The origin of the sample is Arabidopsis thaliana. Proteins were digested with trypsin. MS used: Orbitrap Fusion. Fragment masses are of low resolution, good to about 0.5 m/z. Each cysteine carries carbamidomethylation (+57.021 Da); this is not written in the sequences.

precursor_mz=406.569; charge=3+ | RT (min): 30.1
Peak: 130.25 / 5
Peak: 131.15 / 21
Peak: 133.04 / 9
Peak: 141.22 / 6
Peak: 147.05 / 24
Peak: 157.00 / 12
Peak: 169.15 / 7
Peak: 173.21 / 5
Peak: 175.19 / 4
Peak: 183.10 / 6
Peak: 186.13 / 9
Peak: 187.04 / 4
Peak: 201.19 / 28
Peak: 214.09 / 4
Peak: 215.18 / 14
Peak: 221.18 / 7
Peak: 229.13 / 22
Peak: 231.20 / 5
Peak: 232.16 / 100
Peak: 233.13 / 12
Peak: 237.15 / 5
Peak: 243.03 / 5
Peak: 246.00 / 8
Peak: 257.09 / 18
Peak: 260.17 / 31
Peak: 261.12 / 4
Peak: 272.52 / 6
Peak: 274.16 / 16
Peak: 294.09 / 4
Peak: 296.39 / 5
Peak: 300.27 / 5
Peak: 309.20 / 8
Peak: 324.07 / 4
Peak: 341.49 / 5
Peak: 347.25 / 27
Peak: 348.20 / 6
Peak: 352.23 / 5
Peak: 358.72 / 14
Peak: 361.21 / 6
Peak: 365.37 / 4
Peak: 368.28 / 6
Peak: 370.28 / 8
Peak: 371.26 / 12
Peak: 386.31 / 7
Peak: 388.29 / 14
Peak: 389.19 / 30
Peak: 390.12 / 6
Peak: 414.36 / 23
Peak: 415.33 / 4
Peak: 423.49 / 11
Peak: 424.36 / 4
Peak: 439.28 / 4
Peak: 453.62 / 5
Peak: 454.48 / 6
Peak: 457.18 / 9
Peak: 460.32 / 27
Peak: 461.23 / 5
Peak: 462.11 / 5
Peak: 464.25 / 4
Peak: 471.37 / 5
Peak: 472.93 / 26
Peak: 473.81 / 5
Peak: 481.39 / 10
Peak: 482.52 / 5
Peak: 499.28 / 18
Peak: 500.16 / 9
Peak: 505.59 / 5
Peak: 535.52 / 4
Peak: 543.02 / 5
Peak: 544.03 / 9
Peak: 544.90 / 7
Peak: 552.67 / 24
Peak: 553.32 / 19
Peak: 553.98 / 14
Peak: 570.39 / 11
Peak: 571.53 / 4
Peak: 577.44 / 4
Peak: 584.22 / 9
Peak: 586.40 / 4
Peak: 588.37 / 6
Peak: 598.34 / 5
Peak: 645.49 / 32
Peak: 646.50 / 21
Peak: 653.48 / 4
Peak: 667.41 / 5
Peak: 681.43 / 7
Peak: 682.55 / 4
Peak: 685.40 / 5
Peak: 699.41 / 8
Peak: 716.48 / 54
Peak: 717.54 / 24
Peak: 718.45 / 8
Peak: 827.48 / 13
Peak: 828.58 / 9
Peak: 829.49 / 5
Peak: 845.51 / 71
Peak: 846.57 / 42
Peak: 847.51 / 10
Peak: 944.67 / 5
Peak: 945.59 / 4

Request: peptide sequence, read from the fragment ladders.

The precursor at m/z 406.569, charge 3+, has a neutral mass of 1216.685 Da.

The y series goes from the C-terminus, and its starting value is water plus a proton (19.018):
y1 147.05: +128.03 = K/Q
y2 260.17: +113.12 = L/I
y3 347.25: +87.08 = S
y4 460.32: +113.07 = L/I
y5 588.37: +128.05 = K/Q
y6 645.49: +57.12 = G
y7 716.48: +70.99 = A
y8 845.51: +129.03 = E
y9 944.67: +99.16 = V
Whole peptide (MH+) minus the last y ion: 273.02 = a gap, perhaps C(+57.02) + L/I, or S + W

Reading, N- to C-terminus: [gap 273.02]VEAG(K/Q)LSL(K/Q) (unresolved stretches are given as masses). Mass does not tell L from I, so L stands for either.

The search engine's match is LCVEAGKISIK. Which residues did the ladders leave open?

273.02: LC[Carbamidomethyl], 273.115 by calculation
The peptide's calculated mass is 1216.685 Da.

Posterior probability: 99%
Fragment ions:
  147.05 y1
  260.17 y2
  347.25 y3
  460.32 y4
  588.37 y5
  645.49 y6
  716.48 y7
  358.72 y7++
  845.51 y8
  423.49 y8++
  944.67 y9
  472.93 y9++
  552.67 y10++
  274.16 b2
  570.39 y5-H2O
  827.48 y8-H2O
  461.23 y4 13C
  571.53 y5-H2O 13C
  717.54 y7 13C
  828.58 y8-H2O 13C
  846.57 y8 13C